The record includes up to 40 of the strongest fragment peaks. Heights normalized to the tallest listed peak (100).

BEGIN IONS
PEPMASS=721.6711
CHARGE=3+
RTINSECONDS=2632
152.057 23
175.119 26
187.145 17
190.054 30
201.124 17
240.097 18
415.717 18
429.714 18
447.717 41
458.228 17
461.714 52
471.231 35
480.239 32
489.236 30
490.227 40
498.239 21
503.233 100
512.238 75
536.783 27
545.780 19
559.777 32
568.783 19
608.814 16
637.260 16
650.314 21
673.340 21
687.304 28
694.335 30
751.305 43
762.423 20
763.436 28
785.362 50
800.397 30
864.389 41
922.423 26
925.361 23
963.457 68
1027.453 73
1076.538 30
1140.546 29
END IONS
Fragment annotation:
637.260: y5
751.305: y6
864.389: y7
1027.453: y8
1140.546: y9
190.054: b1
785.362: b6
922.423: b7
461.714: b7 2+
512.238: b8 2+
568.783: b9 2+
650.314: b10 2+
687.304: y6-CH4SO
800.397: y7-CH4SO
963.457: y8-CH4SO
1076.538: y9-CH4SO
503.233: b8-H2O 2+
559.777: b9-H2O 2+
Putative peptide: [Acetyl]-M[Oxidation]DIRPNHTIYINNM[Oxidation]NDK [99%]
Elemental formula: C90H143N27O31S2; Precursor mass error: +1.4 ppm; Explained intensity: 59%; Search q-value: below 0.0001; Species: Homo sapiens; Measured neutral mass: 2161.991 Da

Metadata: The sample originates from Homo sapiens. Experimental condition: treatment: vehicle (DMSO); time: 7 h; method: label-free. Peptides were generated by digestion with trypsin. Acquired with HCD fragmentation.